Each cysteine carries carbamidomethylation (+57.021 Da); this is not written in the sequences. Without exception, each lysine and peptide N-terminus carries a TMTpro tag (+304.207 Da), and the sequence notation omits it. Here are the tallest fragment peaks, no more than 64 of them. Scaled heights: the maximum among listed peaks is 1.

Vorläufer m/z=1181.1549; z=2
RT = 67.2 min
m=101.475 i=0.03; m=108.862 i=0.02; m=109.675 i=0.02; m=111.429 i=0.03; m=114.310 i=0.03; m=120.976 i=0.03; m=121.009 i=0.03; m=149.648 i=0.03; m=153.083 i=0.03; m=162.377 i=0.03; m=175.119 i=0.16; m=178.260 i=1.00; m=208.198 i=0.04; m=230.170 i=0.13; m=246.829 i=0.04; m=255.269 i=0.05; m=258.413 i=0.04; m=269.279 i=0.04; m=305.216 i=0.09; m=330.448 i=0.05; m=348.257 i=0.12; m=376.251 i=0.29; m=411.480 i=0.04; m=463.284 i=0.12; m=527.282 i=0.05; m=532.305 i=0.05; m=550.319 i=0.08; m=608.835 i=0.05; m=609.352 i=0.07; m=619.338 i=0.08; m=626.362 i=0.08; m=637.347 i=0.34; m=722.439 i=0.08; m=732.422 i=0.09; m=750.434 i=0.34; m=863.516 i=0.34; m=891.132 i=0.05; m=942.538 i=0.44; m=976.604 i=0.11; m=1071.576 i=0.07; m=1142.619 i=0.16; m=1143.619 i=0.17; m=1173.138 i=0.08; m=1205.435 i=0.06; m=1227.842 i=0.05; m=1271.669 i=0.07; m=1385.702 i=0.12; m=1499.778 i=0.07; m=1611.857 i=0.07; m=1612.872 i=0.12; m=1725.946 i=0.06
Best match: ASSSILINEAEPTTNIQIR (confidence 99%)
Modified residues: only the fixed ones; Molecular formula: C95[13C]7H174N26[15N]2O35; Precursor mass error: +3.4 ppm; Explained intensity: 63%; Cleavages seen: 12 of 18; Protein: NSFL1 cofactor p47 (Nsfl1c, Q9CZ44); Protein positions: 283-301; Taxon: Mus musculus; Residues whose order the peaks leave open: P12-I18
Peak assignments:
m=101.475 i=0.03 n/a; m=108.862 i=0.02 n/a; m=109.675 i=0.02 n/a; m=111.429 i=0.03 n/a; m=114.310 i=0.03 n/a; m=120.976 i=0.03 n/a; m=121.009 i=0.03 n/a; m=149.648 i=0.03 n/a; m=153.083 i=0.03 n/a; m=162.377 i=0.03 n/a; m=175.119 i=0.16 y1; m=178.260 i=1.00 n/a; m=208.198 i=0.04 n/a; m=230.170 i=0.13 n/a; m=246.829 i=0.04 n/a; m=255.269 i=0.05 n/a; m=258.413 i=0.04 n/a; m=269.279 i=0.04 n/a; m=305.216 i=0.09 tag ion; m=330.448 i=0.05 n/a; m=348.257 i=0.12 a1; m=376.251 i=0.29 b1; m=411.480 i=0.04 n/a; m=463.284 i=0.12 b2; m=527.282 i=0.05 internal PTTNI; m=532.305 i=0.05 b3-H2O; m=550.319 i=0.08 b3; m=608.835 i=0.05 n/a; m=609.352 i=0.07 a4; m=619.338 i=0.08 b4-H2O; m=626.362 i=0.08 y5-NH3; m=637.347 i=0.34 b4; m=722.439 i=0.08 a5; m=732.422 i=0.09 b5-H2O; m=750.434 i=0.34 b5; m=863.516 i=0.34 b6; m=891.132 i=0.05 n/a; m=942.538 i=0.44 y8; m=976.604 i=0.11 b7; m=1071.576 i=0.07 y9; m=1142.619 i=0.16 y10; m=1143.619 i=0.17 y10 isotope; m=1173.138 i=0.08 n/a; m=1205.435 i=0.06 n/a; m=1227.842 i=0.05 n/a; m=1271.669 i=0.07 y11; m=1385.702 i=0.12 y12; m=1499.778 i=0.07 n/a; m=1611.857 i=0.07 y14; m=1612.872 i=0.12 y14 isotope; m=1725.946 i=0.06 n/a

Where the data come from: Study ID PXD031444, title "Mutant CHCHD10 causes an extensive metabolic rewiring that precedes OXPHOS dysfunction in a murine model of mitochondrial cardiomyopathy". Species of origin: Mus musculus. Conditions of this sample: material: heart. Enzyme: trypsin. MS2 spectra: HCD, acquired on Orbitrap Fusion Lumos.